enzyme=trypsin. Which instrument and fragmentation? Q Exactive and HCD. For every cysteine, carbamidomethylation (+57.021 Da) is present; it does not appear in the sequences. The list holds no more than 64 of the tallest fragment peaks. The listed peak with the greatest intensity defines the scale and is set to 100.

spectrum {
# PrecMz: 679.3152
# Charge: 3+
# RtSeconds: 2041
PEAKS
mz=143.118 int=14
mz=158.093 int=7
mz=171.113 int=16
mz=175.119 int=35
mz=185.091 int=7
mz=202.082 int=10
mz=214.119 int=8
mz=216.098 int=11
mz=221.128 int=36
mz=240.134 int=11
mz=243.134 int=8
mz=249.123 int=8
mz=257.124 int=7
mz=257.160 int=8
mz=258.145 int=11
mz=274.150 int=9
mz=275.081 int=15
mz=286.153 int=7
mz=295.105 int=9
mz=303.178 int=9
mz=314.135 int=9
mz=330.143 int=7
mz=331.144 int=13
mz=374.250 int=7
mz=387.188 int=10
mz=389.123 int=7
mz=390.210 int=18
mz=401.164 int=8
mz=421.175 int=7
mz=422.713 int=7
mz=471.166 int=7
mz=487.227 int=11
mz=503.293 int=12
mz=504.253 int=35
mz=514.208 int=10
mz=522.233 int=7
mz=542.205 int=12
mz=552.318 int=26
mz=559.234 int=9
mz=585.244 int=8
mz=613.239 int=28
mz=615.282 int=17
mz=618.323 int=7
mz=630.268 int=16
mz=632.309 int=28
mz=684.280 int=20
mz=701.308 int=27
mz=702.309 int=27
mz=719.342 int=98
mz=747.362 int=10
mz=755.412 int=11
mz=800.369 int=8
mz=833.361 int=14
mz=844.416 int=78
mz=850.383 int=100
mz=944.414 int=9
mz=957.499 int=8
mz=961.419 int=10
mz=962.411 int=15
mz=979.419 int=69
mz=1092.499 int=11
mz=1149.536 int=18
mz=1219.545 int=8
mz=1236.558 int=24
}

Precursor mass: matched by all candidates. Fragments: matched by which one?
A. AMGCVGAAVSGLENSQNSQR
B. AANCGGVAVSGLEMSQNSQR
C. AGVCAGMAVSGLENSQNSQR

The answer is B.

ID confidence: high, 99%
Peaks accounted for: 175.119 y(1); 303.178 y(2); 390.210 y(3); 504.253 y(4); 632.309 y(5); 719.342 y(6); 850.383 y(7); 979.419 y(8); 1092.499 y(9); 1149.536 y(10); 1236.558 y(11); 257.124 b(3); 630.268 b(7); 701.308 b(8); 800.369 b(9); 944.414 b(11); 158.093 y(1)-NH3; 286.153 y(2)-NH3; 487.227 y(4)-NH3; 615.282 y(5)-NH3; 702.309 y(6)-NH3; 833.361 y(7)-NH3; 961.419 y(8)-H2O; 962.411 y(8)-NH3; 1219.545 y(11)-NH3; 613.239 b(7)-NH3; 684.280 b(8)-NH3; 143.118 int VA-CO; 171.113 int VA; 202.082 int NS; 214.119 int GGV; 216.098 int SQ; 240.134 int AVS-H2O; 243.134 int LE; 258.145 int AVS; 275.081 int NC; 330.143 int SQN; 387.188 int SGLE; 389.123 int NCGG